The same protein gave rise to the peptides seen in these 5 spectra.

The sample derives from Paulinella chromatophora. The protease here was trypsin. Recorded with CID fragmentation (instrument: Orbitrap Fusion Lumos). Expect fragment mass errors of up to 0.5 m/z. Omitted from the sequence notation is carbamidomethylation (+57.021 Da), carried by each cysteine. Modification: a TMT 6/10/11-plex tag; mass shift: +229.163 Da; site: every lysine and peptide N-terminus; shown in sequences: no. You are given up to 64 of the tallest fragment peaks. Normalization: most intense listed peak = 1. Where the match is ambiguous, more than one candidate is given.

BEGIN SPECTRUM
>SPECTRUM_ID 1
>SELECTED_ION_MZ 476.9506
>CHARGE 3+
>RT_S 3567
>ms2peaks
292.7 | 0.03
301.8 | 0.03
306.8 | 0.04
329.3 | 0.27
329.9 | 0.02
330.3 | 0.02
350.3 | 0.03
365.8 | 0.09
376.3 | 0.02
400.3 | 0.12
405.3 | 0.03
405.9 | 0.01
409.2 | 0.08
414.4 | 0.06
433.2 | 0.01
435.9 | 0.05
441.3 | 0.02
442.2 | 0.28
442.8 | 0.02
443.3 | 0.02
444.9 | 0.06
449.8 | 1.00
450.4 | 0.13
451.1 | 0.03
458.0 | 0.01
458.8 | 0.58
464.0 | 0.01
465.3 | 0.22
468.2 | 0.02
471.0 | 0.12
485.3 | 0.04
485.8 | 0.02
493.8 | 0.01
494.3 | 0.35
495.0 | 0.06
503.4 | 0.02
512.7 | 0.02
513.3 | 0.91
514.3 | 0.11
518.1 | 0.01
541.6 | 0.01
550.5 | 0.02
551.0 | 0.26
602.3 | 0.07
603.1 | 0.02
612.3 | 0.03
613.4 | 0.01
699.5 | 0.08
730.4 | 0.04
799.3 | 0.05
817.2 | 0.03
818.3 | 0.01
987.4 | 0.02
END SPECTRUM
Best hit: VSSVQSVAIPGR
Assignment confidence: 0.99
Interpreted peaks: {"442.2": "y4", "513.3": "y5", "612.3": "y6", "306.8": "y6^2", "699.5": "y7", "350.3": "y7^2", "414.4": "y8^2", "602.3": "b4", "730.4": "b5", "365.8": "b5^2", "409.2": "b6^2", "458.8": "b7^2", "494.3": "b8^2", "405.3": "y8-18^2", "799.3": "b6-18", "400.3": "b6-18^2", "449.8": "b7-18^2", "329.3": "b1 or y3", "551.0": "b9^2 or y11^2", "471.0": "parent-18^3", "514.3": "y5 M+1", "603.1": "b4 M+1", "613.4": "y6 M+1"}

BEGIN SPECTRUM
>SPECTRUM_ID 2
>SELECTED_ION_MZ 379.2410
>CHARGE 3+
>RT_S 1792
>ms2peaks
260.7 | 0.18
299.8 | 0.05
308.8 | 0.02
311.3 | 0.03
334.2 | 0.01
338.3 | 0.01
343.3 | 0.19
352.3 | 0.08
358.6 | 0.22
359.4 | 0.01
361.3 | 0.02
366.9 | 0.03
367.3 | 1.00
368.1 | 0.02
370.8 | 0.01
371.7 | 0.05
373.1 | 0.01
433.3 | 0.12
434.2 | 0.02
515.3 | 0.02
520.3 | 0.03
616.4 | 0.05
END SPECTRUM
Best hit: ALTTSGK
Assignment confidence: 0.98
Interpreted peaks: {"433.3": "y2", "520.3": "y3", "260.7": "y3^2", "311.3": "y4^2", "616.4": "b4", "352.3": "b5^2", "299.8": "b4-18^2", "343.3": "b5-18^2", "371.7": "b6-18^2", "434.2": "y2 M+1"}

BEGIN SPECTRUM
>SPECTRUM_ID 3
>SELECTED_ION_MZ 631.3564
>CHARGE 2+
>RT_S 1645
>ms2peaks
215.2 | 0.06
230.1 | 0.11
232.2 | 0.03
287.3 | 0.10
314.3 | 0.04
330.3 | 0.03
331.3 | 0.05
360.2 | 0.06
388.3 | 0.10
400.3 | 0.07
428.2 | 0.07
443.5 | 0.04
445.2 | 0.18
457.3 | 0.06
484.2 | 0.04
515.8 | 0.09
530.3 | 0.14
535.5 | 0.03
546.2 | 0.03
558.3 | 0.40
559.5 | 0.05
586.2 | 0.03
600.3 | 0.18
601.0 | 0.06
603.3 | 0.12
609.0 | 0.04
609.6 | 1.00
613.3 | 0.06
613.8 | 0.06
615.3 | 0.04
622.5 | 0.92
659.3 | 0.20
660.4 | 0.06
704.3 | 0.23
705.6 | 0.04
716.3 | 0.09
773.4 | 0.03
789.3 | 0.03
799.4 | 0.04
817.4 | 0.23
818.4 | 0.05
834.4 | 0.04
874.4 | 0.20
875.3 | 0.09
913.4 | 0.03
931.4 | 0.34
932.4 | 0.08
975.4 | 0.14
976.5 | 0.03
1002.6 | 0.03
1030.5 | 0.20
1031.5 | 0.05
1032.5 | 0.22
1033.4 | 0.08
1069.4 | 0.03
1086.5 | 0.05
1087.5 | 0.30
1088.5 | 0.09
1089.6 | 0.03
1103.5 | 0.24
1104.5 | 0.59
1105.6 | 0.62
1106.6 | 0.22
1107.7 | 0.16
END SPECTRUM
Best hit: GTGITGTNVGR
Assignment confidence: 0.99
Interpreted peaks: {"232.2": "y2", "546.2": "y5", "603.3": "y6", "704.3": "y7", "874.4": "y9", "975.4": "y10", "287.3": "b1", "388.3": "b2", "558.3": "b4", "659.3": "b5", "716.3": "b6", "931.4": "b8", "1030.5": "b9", "1087.5": "b10", "215.2": "y2-17", "586.2": "y6-17", "913.4": "b8-18", "360.2": "a2", "530.3": "a4", "1002.6": "a9", "445.2": "y4 or b3", "817.4": "y8 or b7", "622.5": "parent-18^2", "559.5": "b4 M+1", "660.4": "b5 M+1", "875.3": "y9 M+1", "932.4": "b8 M+1", "976.5": "y10 M+1", "1031.5": "b9 M+1", "1088.5": "b10 M+1"}

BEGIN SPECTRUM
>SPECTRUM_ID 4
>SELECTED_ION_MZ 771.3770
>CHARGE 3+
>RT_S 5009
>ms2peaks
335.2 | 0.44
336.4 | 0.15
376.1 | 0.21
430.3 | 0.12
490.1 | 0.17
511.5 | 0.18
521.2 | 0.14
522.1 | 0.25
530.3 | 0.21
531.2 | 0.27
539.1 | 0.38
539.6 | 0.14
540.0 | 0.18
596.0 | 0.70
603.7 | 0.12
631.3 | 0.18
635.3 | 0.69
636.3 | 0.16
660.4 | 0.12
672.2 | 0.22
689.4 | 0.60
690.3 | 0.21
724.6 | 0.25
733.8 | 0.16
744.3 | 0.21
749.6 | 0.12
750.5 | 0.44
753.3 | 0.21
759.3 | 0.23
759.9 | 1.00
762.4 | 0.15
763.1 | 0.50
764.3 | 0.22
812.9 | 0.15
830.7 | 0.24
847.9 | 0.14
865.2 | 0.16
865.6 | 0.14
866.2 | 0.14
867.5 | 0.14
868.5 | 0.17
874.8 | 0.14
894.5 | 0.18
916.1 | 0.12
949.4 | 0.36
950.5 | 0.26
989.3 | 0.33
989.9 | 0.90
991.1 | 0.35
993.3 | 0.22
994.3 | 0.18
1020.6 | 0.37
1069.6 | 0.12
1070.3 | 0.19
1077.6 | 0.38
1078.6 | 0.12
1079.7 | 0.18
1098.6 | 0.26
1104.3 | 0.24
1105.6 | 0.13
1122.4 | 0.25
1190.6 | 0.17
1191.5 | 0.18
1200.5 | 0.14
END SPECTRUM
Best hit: TVTGTPYAGLEQTENWCR
Assignment confidence: 0.99
Interpreted peaks: {"335.2": "y2", "521.2": "y3", "635.3": "y4", "764.3": "y5", "993.3": "y7", "1122.4": "y8", "430.3": "b2", "689.4": "b5", "949.4": "b7", "1020.6": "b8", "1077.6": "b9", "539.1": "b9^2", "596.0": "b10^2", "660.4": "b11^2", "724.6": "b12^2", "989.9": "b16^2", "1069.6": "b17^2", "530.3": "b9-18^2", "636.3": "y4 M+1", "690.3": "b5 M+1", "950.5": "b7 M+1", "1078.6": "b9 M+1"}

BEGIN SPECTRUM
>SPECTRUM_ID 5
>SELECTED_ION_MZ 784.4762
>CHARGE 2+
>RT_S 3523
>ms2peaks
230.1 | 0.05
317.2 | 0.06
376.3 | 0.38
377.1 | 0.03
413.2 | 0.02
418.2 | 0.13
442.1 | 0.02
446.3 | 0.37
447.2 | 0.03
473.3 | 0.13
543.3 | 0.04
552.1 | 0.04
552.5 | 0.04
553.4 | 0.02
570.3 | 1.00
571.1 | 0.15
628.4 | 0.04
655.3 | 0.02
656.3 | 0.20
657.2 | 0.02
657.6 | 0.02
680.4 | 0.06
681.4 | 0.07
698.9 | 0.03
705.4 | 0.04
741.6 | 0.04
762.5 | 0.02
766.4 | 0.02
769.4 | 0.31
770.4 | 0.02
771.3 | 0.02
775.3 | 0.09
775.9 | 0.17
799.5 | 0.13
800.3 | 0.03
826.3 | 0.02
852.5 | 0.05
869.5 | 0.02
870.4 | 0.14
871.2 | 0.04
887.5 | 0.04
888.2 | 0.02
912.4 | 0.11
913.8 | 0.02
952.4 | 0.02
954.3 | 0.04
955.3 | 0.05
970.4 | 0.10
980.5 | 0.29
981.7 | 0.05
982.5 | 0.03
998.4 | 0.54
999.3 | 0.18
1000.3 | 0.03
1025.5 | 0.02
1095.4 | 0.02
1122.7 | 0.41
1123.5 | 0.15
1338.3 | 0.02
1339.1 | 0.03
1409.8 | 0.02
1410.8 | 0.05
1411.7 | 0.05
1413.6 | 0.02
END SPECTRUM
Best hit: SEPIITQPPK
Assignment confidence: 0.99
Interpreted peaks: {"376.3": "y1", "473.3": "y2", "570.3": "y3", "799.5": "y5", "912.4": "y6", "1025.5": "y7", "1122.7": "y8", "317.2": "b1", "446.3": "b2", "543.3": "b3", "656.3": "b4", "769.4": "b5", "870.4": "b6", "998.4": "b7", "680.4": "y4-18", "681.4": "y4-17", "852.5": "b6-18", "980.5": "b7-18", "418.2": "a2", "628.4": "a4", "775.3": "parent-18^2", "447.2": "b2 M+1", "571.1": "y3 M+1", "657.2": "b4 M+1", "770.4": "b5 M+1", "800.3": "y5 M+1", "981.7": "b7-18 M+1", "999.3": "b7 M+1", "1123.5": "y8 M+1"}

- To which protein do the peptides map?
  Carboxysome shell protein (PCC_0910, A6YIN1).

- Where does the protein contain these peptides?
  ALTTSGK (16-22), VSSVQSVAIPGR (156-167), SEPIITQPPK (319-328), GTGITGTNVGR (448-458), TVTGTPYAGLEQTENWCR (531-548).

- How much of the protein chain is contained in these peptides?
  58 out of 792 residues (7%).